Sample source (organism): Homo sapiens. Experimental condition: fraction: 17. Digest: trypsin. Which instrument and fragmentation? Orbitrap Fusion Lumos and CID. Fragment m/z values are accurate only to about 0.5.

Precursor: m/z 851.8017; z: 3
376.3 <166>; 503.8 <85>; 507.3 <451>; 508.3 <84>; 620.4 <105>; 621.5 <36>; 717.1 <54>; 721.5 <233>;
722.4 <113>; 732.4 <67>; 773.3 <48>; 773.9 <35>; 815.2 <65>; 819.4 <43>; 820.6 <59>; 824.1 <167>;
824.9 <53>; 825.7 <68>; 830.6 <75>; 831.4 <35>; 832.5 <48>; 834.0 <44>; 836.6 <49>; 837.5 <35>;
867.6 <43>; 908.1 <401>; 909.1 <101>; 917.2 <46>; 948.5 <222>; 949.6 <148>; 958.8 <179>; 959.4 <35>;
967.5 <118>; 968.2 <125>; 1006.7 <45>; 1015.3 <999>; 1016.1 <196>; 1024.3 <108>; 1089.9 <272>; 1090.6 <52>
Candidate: [+229.1629]-FELLSEPQSGDLTSVTLMK[+229.1629]
Estimated confidence: near certain, 99%
Mass error: +0.8 ppm | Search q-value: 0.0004 | Protein match: WD repeat-containing protein 55 (WDR55, Q9H6Y2) | Location: 202-220 | Organism: Homo sapiens
Peaks accounted for:
  376.3 y1
  507.3 y2
  620.4 y3
  721.5 y4
  820.6 y5
  968.2 y16++
  732.4 b4
  819.4 b5
  948.5 b6
  717.1 b11++
  824.1 b13++
  867.6 b14++
  917.2 b15++
  967.5 b16++
  1024.3 b17++
  1089.9 b18++
  908.1 b15-H2O++
  958.8 b16-H2O++
  1015.3 b17-H2O++
  508.3 y2 isotope
  621.5 y3 isotope
  722.4 y4 isotope
  949.6 b6 isotope